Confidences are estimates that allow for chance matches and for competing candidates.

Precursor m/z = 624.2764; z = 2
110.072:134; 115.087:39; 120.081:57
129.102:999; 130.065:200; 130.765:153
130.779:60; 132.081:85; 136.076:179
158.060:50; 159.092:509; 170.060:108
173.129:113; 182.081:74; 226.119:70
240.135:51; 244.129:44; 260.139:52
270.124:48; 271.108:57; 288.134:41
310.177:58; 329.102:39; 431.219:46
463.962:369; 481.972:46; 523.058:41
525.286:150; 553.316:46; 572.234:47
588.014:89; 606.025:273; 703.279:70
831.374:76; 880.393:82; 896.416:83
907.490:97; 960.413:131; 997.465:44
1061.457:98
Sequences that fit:
* WTEKMM(ox)DKY [90%]
* WTEKM(ox)MDKY [5%]
Matched intensity: 30% | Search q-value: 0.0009 | Source protein: Mast cell carboxypeptidase A (CPA3, P15088) | Location: 128-136 | Order not fixed by the main ion series: M6-D7
Fragment annotation under the best match: 136.076: imm(Y), 159.092: imm(W), 182.081: y1, 260.139: a2, 270.124: b2-H2O, 288.134: b2, 310.177: y2, 572.234: y4, 703.279: y5, 831.374: y6, 896.416: y7-CH4SO, 960.413: y7, 997.465: y8-CH4SO, 1061.457: y8

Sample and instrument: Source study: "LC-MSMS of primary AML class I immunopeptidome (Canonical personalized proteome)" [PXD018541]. Sample from Homo sapiens. Recorded for this sample: material: leukemic blasts; clinical group: acute myeloid leukemia; extract: MHC class I peptides. Undigested sample; no protease applied. Acquired on Q Exactive HF.